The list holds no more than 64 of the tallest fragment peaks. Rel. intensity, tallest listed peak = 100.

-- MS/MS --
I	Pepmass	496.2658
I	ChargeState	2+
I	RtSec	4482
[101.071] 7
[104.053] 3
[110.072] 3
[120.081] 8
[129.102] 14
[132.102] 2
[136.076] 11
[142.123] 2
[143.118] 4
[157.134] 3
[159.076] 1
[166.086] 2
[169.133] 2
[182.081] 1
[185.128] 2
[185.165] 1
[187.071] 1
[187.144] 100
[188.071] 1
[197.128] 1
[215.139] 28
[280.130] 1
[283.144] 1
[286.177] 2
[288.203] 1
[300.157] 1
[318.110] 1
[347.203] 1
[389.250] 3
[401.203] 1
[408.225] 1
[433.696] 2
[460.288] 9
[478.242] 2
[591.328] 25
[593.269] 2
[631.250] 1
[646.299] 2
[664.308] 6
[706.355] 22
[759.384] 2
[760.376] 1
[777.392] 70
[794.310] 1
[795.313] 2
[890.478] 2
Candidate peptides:
- TLADMATRL | 99%
Modifications: none
Calculated mass: 990.5168 Da
Bonds covered: 8 of 8
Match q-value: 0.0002
Protein match: Isobutyryl-CoA dehydrogenase, mitochondrial (ACAD8, Q9UKU7)
Location: 318-326
Species: Homo sapiens
Precursor neutral mass: 990.517 Da
Annotated peaks:
104.053	Imm-M
132.102	y1
157.134	int(LA-CO)
159.076	int(AD-CO)
185.128	int(LA)
187.071	int(AD)
187.144	a2
197.128	b2-H2O
215.139	b2
286.177	b3
288.203	y2
300.157	int(LAD)
318.110	int(ADM)
389.250	y3
401.203	b4
460.288	y4
591.328	y5
706.355	y6
759.384	y7-H2O
777.392	y7
890.478	y8

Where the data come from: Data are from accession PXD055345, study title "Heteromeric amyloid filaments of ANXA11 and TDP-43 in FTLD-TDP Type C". Source organism: Homo sapiens. Sample conditions: material: prefrontal cortex, sarkosyl-insoluble filament extract; clinical group: FTLD-TDP type C; extract: sarkosyl-insoluble, chymotrypsin digest; fraction: 3. Digestion was done with chymotrypsin. Mass spectrometer Q Exactive Plus, fragmentation HCD.